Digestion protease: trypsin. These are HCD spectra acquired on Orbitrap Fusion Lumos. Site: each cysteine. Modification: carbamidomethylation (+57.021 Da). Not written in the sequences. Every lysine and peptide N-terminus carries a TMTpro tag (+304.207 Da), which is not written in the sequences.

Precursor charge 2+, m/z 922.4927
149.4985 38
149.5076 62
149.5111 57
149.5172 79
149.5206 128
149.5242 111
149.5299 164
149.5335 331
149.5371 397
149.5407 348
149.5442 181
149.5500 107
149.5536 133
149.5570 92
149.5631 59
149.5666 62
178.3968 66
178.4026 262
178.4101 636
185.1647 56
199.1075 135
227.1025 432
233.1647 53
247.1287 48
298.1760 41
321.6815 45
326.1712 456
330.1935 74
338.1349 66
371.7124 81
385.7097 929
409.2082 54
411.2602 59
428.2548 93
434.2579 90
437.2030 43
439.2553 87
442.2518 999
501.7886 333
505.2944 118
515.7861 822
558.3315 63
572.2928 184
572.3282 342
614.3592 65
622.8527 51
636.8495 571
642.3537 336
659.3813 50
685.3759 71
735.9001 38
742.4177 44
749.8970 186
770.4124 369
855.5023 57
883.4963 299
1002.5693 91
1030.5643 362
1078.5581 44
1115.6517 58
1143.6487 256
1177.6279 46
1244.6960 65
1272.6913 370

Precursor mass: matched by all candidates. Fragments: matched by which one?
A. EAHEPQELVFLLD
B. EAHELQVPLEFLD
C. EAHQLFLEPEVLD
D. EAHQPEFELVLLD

EAHQLFLEPEVLD, candidate C.

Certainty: 99%
Peak assignments: y2 247.13, internal PEV 326.17, b1 434.26, internal PEVL 439.26, b2 505.29, b6^2+ 515.79, y5 572.29, b7^2+ 572.33, a3 614.36, b8^2+ 636.85, b3 642.35, b9^2+ 685.38, a4 742.42, b10^2+ 749.90, b4 770.41, a5 855.50, b5 883.50, a6 1002.57, b6 1030.56, a7 1115.65, b7 1143.65, a8 1244.70, b8 1272.69